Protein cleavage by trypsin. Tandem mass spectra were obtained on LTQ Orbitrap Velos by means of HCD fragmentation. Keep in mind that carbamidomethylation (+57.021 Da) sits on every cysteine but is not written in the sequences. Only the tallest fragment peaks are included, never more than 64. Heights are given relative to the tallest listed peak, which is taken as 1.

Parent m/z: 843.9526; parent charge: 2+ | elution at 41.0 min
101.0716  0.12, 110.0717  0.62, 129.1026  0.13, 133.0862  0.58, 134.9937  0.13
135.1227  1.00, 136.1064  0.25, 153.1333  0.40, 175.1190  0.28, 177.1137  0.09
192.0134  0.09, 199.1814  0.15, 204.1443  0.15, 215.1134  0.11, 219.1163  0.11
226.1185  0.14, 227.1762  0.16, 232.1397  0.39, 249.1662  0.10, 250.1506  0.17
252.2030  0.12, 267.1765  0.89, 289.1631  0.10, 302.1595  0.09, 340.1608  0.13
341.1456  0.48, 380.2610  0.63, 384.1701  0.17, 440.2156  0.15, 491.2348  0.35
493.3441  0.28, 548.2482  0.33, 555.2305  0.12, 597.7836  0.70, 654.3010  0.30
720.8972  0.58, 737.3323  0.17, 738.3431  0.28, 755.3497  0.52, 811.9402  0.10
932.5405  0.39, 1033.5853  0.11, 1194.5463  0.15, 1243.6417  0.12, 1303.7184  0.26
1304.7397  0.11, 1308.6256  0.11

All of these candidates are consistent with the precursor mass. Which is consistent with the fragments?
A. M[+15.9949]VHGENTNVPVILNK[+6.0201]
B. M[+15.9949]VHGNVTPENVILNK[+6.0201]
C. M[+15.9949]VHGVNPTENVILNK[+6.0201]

Candidate B.

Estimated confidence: 0.99
Ion assignments: 110.0717 (Imm-H) | 135.1227 (y1-18) | 136.1064 (y1-17) | 153.1333 (y1) | 199.1814 (int. IL-28) | 219.1163 (a2) | 227.1762 (int. IL) | 249.1662 (y2-18) | 250.1506 (y2-17) | 267.1765 (y2) | 341.1456 (int. PEN) | 380.2610 (y3) | 384.1701 (b3) | 440.2156 (int. PENV) | 491.2348 (b9^2) | 493.3441 (y4) | 548.2482 (b10^2) | 555.2305 (b5) | 597.7836 (b11^2) | 654.3010 (b6) | 720.8972 (y13^2) | 737.3323 (b7-18) | 755.3497 (b7) | 932.5405 (y8) | 1033.5853 (y9) | 1194.5463 (b11) | 1243.6417 (b12-64) | 1303.7184 (y12)